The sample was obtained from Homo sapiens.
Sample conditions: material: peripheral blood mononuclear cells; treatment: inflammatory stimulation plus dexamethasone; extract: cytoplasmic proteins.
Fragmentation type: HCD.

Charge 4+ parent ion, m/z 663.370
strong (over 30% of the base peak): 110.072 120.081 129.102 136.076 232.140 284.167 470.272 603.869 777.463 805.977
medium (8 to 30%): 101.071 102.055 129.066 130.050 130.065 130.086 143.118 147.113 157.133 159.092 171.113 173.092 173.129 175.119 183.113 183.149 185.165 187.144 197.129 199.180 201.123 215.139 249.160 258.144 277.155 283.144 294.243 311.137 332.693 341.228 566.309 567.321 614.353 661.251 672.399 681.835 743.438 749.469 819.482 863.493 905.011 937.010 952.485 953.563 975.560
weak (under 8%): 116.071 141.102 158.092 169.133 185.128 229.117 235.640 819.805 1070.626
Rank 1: EGIRPQIMN[Deamidated]GPLHPRPLVALLDGR
Estimated confidence: high
Close rivals: nothing close
Modified residues: deamidation on N9
Elemental formula: C117H196N36O32S
Theoretical neutral mass: 2649.4537 Da
Explained intensity: 34%
Backbone bonds with an ion: 9 of 23
Observed mass: 2649.451 Da
Order not fixed by the main ion series: E1-P5, Q6-M8, P11-L12, P14-L17, V18-D22
Peak annotations: 175.119 -> y(1) +R; 232.140 -> y(2) +G; 743.438 -> y(7); 603.869 -> y(11)++; 672.399 -> y(12)++ +H; 777.463 -> y(14)++ +PL; 805.977 -> y(15)++ +G; 863.493 -> y(16)++ +N[Deamidated]; 277.155 -> b(5)++; 158.092 -> y(1)-NH3; 102.055 -> a(1); 101.071 -> immonium Q; 110.072 -> immonium H